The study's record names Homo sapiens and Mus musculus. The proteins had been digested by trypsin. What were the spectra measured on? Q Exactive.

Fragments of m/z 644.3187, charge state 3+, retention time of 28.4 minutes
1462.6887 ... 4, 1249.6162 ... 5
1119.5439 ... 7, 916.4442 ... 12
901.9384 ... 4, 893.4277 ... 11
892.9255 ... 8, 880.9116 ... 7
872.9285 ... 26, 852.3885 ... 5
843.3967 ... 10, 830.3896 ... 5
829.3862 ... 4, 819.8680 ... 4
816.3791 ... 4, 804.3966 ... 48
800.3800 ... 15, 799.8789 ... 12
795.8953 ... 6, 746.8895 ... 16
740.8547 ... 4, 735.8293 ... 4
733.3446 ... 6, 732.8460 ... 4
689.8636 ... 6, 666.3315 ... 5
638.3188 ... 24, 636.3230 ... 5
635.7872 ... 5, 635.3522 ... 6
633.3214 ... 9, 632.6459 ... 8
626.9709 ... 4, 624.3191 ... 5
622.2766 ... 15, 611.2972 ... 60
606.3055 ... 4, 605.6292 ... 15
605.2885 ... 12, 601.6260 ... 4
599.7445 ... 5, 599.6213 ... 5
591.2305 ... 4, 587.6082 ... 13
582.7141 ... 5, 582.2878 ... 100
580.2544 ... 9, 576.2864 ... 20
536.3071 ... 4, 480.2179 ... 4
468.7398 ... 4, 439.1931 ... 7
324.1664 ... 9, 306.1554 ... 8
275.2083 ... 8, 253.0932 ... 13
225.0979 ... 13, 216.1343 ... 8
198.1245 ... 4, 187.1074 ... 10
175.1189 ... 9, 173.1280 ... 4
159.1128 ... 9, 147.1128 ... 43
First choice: VSHDNLTVERDESSSKK
How sure: 99%
Lower-ranked matches: -
Monoisotopic mass: 1929.9392 Da; Explained intensity: 69%; Backbone bonds with an ion: 11 of 16; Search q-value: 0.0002; Neutral mass: 1929.934 Da; Order not shown by the fragments: T7-E9, D11-E12
Peak identities: y15(3+) at 582.2878; y16(3+) at 611.2972; y14(2+) at 804.3966; y1 at 147.1128; y15(2+) at 872.9285; p-18(3+) at 638.3188; b10(2+) at 576.2864; y13(2+) at 746.8895; int. HD at 253.0932; int. SH at 225.0979; y16(2+) at 916.4442; b16(2+) iso1 at 893.4277; b2 at 187.1074; b3 at 324.1664; y11(2+) at 633.3214; a2 at 159.1128; b3-18 at 306.1554; b16(2+) at 892.9255; y2 at 275.2083; y4-18(2+) at 216.1343; b4 at 439.1931; b13-18(2+) iso1 at 733.3446; y12(2+) at 689.8636; y14-17(2+) at 795.8953; b6 at 666.3315; y11-18(2+) at 624.3191; int. HDNL at 480.2179; b13-18(2+) at 732.8460; y5 at 536.3071; b15-18(2+) at 819.8680; y8(2+) at 468.7398